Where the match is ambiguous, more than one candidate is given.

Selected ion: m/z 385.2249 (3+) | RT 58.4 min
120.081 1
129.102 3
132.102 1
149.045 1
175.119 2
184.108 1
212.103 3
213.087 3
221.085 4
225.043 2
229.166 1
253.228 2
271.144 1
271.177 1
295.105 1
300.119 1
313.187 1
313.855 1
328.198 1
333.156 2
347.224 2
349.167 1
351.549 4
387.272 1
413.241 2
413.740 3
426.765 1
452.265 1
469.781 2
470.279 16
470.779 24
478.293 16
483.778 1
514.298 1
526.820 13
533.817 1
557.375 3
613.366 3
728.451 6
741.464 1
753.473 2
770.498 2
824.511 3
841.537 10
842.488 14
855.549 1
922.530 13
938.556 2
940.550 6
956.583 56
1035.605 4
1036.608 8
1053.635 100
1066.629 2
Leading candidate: SPDLKVRPEL
Match confidence: 90%
Modifications: none
Molecular formula: C51H88N14O16
Theoretical neutral mass: 1152.6503 Da
Error: +2.2 ppm
Explained intensity: 3%
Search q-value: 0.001
Species: Homo sapiens
Order taken from the database: P2-D3, R7-E9
Marked peaks: 132.102 (y1) | 514.298 (y4) | 613.366 (y5) | 741.464 (y6) | 1066.629 (y9) | 533.817 (y9(2+)) | 300.119 (b3)
Likely also present: VPNAGRGLVRL, 3+, precursor 384.57. Ions: 387.272 (y3) | 557.375 (y5) | 770.498 (y7) | 841.537 (y8)

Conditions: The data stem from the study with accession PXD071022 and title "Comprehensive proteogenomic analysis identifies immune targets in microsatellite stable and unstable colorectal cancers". The sample was obtained from Homo sapiens. Note that the peptides were measured with no protease digestion. Mass spectrometer: Orbitrap Ascend.